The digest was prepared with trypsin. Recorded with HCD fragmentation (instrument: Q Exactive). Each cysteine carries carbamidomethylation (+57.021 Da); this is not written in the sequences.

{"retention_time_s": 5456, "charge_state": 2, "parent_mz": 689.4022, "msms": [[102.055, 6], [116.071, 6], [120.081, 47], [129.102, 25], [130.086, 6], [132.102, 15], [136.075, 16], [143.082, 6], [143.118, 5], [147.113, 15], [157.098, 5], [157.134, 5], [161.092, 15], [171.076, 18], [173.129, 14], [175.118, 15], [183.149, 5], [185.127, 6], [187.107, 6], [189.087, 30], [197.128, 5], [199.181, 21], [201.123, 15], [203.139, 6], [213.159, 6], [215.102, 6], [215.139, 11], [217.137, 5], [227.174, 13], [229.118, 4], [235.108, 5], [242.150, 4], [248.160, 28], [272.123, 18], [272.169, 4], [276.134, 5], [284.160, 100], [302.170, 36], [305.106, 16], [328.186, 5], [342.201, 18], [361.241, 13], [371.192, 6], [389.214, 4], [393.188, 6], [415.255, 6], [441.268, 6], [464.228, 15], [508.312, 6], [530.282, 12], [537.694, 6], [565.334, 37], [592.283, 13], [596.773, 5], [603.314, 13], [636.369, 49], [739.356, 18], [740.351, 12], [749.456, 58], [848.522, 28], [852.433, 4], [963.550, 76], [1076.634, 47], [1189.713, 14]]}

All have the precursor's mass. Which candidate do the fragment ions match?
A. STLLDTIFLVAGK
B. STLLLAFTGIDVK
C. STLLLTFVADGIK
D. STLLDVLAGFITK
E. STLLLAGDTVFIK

Final answer: D, STLLDVLAGFITK. Matched b and y fragment ions: 9 for A, 7 for B, 7 for C, 15 for D and 7 for E.

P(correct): 0.99
Fragment matches: y1 +K at 147.11 | y2 +T at 248.16 | y3 +I at 361.24 | y4 +F at 508.31 | y5 +G at 565.33 | y6 +A at 636.37 | y7 +L at 749.46 | y8 +V at 848.52 | y9 +D at 963.55 | y10 +L at 1076.63 | y11 +L at 1189.71 | b2 +ST at 189.09 | b3 +L at 302.17 | b4 +L at 415.26 | b5 +D at 530.28 | y1-H2O at 129.10 | y1-NH3 at 130.09 | b2-H2O at 171.08 | b3-H2O at 284.16 | a2 at 161.09 | internal LA-CO at 157.13 | internal LA at 185.13 | internal DV-CO at 187.11 | internal TL-H2O at 197.13 | internal LL-CO at 199.18 | internal LD-CO at 201.12 | internal VL at 213.16 | internal DV at 215.10 | internal TL at 215.14 | internal LL at 227.17 | internal LD at 229.12 | internal LAG at 242.15 | internal AGF at 276.13 | internal LDV at 328.19 | internal LLD at 342.20 | internal LLDV at 441.27 | imm. F at 120.08